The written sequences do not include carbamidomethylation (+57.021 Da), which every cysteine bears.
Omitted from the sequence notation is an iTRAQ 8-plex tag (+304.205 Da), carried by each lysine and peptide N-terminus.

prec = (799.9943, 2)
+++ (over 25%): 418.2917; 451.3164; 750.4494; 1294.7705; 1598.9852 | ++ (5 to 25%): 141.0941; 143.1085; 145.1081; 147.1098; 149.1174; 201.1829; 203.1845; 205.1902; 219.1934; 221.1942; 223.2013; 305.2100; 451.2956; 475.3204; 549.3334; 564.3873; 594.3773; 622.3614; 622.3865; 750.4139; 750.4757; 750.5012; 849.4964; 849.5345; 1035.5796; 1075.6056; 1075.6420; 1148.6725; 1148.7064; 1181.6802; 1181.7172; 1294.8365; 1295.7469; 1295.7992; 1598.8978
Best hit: LGFQVWLK
ID confidence: secure
PTMs: only the fixed ones | Precursor error: -4.1 ppm | Backbone bonds with an ion: 7 of 7 | Protein: Transgelin (TAGLN, A0ABI8ADB1) | Protein positions: 79-86 | Organism: Felis catus | Measured neutral mass: 1597.974 Da
Marked peaks: tag ion 305.2100, b1 418.2917, y1 451.3164, b2 475.3204, a3 594.3773, b3 622.3865, b4 750.4494, y3 750.4757, b5 849.4964, y4 849.5345, b6 1035.5796, b7 1148.6725, y7 1181.6802, parent 1598.9852

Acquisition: Sample organism: Felis catus. Conditions of this sample: time: 7 days post-infection. Digestion protease: trypsin. These spectra were measured on TripleTOF 5600.